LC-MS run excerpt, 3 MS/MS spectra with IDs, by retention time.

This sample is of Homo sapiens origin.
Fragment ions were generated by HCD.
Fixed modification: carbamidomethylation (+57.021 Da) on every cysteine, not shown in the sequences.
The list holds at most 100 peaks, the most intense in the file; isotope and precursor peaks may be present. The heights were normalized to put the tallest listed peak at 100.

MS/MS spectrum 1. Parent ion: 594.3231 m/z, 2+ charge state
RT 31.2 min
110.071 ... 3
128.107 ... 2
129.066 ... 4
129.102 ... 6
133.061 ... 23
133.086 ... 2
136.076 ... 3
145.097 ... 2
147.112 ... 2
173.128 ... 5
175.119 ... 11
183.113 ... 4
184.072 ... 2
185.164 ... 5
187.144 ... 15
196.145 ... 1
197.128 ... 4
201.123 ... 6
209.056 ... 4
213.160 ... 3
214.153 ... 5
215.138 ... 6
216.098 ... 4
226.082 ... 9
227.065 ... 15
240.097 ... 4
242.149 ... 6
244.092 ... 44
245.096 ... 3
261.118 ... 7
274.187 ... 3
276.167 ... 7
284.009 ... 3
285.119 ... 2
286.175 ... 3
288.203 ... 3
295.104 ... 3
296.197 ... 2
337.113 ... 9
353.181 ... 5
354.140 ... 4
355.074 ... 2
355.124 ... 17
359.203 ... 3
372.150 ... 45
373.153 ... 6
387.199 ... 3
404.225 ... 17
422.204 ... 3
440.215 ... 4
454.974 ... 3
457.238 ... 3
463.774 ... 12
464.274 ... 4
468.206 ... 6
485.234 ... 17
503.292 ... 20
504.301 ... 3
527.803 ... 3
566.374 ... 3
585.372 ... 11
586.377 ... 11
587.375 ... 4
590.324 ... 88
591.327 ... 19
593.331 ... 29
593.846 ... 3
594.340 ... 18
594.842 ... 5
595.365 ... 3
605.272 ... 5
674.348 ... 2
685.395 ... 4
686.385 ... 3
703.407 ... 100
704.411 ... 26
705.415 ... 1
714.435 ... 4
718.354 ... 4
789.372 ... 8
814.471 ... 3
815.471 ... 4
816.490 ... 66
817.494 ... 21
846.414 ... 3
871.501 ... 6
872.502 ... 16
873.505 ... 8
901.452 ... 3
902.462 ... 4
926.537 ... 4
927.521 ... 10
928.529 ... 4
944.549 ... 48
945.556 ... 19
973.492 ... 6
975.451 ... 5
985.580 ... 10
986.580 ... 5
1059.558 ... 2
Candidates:
1. DQQLLSVQTR [almost certain, 99%]
Precursor mass error: +0.9 ppm; Bond coverage: 8 of 9; Order not shown by the fragments: D1-Q2
Fragment ions:
175.119 y_1
276.167 y_2
404.225 y_3
503.292 y_4
590.324 y_5
703.407 y_6
816.490 y_7
944.549 y_8
244.092 b_2
372.150 b_3
485.234 b_4
387.199 y_3-NH3
685.395 y_6-H2O
686.385 y_6-NH3
926.537 y_8-H2O
927.521 y_8-NH3
463.774 y_8-H2O²⁺
527.803 y_9-H2O²⁺
226.082 b_2-H2O
227.065 b_2-NH3
354.140 b_3-H2O
355.124 b_3-NH3
468.206 b_4-NH3
216.098 a_2
457.238 a_4
173.128 internal LS-CO
183.113 internal LS-H2O
201.123 internal LS
214.153 internal QL-CO
242.149 internal QL
245.096 b_2 M+1
373.153 b_3 M+1
464.274 y_8-H2O²⁺ M+1
591.327 y_5 M+1
704.411 y_6 M+1
705.415 y_6 M+2
817.494 y_7 M+1
928.529 y_8-NH3 M+1
945.556 y_8 M+1

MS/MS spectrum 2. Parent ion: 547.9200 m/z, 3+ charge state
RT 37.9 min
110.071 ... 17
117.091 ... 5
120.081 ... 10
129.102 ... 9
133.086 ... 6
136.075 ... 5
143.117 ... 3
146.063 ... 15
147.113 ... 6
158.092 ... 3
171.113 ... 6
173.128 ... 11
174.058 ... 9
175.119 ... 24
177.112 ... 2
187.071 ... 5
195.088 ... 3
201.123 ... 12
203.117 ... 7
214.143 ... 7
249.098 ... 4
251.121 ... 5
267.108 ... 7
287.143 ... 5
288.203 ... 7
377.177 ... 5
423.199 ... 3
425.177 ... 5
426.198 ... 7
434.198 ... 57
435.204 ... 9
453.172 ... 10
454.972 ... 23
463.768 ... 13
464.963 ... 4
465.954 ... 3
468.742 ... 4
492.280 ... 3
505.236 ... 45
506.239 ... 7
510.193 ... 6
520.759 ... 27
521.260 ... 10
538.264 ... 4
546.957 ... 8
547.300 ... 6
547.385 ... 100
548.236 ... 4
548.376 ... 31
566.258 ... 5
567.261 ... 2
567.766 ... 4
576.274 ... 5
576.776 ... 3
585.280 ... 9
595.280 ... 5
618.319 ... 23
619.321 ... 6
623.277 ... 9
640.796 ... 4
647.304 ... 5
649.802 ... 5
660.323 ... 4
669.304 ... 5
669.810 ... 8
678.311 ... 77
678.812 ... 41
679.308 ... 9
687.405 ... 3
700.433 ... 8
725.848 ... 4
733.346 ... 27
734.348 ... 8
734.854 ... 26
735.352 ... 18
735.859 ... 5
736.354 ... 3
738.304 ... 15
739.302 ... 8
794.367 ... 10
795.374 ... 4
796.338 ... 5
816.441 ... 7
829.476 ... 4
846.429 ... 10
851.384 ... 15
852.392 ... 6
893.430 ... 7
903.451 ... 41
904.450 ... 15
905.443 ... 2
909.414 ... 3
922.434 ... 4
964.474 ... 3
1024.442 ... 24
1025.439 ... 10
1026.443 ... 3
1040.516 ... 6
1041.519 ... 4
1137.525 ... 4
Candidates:
1. [Acetyl]-MIGEEHGIDLAGSDR [almost certain, 99%]
Precursor mass error: -5.0 ppm; Bond coverage: 13 of 14; Order not shown by the fragments: S13-D14
Fragment ions:
175.119 y_1
377.177 y_3
434.198 y_4
505.236 y_5
618.319 y_6
733.346 y_7
846.429 y_8
903.451 y_9
1040.516 y_10
520.759 y_10²⁺
585.280 y_11²⁺
649.802 y_12²⁺
678.311 y_13²⁺
734.854 y_14²⁺
174.058 b_1
287.143 b_2
909.414 b_8
1024.442 b_9
1137.525 b_10
158.092 y_1-NH3
576.274 y_11-H2O²⁺
640.796 y_12-H2O²⁺
669.304 y_13-H2O²⁺
725.848 y_14-H2O²⁺
146.063 a_1
143.117 internal IG-CO
171.113 internal IG
187.071 internal GE
195.088 internal HG
249.098 internal EH-H2O
267.108 internal EH
423.199 internal HGID
453.172 internal GEEH
110.071 imm H
435.204 y_4 M+1
506.239 y_5 M+1
521.260 y_10²⁺ M+1
576.776 y_11-H2O²⁺ M+1
619.321 y_6 M+1
669.810 y_13-H2O²⁺ M+1
678.812 y_13²⁺ M+1
734.348 y_7 M+1
735.352 y_14²⁺ M+1
735.859 y_14²⁺ M+2
904.450 y_9 M+1
1025.439 b_9 M+1
1026.443 b_9 M+2
1041.519 y_10 M+1

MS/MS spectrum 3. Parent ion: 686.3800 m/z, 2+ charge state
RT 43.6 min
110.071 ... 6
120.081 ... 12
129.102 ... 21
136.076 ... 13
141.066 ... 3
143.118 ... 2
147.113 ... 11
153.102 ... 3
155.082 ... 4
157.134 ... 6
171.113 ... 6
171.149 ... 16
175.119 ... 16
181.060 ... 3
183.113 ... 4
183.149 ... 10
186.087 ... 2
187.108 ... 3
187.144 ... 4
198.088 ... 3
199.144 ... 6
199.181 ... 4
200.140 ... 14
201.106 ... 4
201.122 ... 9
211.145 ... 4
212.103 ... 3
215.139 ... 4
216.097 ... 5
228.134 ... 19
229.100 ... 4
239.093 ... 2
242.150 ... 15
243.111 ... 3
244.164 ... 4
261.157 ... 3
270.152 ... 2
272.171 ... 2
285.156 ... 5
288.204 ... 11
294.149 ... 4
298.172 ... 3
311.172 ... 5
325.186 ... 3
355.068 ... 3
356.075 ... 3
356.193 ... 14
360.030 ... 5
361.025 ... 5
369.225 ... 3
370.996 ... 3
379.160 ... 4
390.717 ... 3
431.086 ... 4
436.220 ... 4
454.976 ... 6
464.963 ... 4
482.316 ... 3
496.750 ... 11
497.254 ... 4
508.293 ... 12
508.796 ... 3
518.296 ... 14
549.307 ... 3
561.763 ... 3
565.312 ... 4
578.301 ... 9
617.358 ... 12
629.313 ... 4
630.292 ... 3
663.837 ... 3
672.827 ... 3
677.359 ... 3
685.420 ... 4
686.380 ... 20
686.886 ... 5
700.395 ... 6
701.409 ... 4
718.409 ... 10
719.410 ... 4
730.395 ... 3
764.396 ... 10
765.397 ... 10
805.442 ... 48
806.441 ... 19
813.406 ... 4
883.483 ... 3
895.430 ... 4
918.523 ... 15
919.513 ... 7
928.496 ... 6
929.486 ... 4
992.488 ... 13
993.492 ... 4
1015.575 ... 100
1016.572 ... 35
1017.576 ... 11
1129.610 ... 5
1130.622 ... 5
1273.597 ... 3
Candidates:
1. AGLNPISTVTELR as its M+1 isotope [highly likely, 90%]
Bond coverage: 9 of 12; Order not shown by the fragments: A1-L3, T10-E11
Fragment ions:
175.119 y_1
288.204 y_2
518.296 y_4
617.358 y_5
718.409 y_6
805.442 y_7
918.523 y_8
1015.575 y_9
508.293 y_9²⁺
1129.610 y_10
565.312 y_10²⁺
242.150 b_3
356.193 b_4
700.395 y_6-H2O
436.220 b_5-NH3
549.307 b_6-NH3
143.118 internal GL-CO
171.113 internal GL
183.113 internal IS-H2O
183.149 internal PI-CO
200.140 internal LN-CO
201.122 internal IS
211.145 internal PI
212.103 internal NP
228.134 internal LN
285.156 internal GLN
325.186 internal LNP
508.796 y_9²⁺ M+1
719.410 y_6 M+1
806.441 y_7 M+1
1016.572 y_9 M+1
1017.576 y_9 M+2
1130.622 y_10 M+1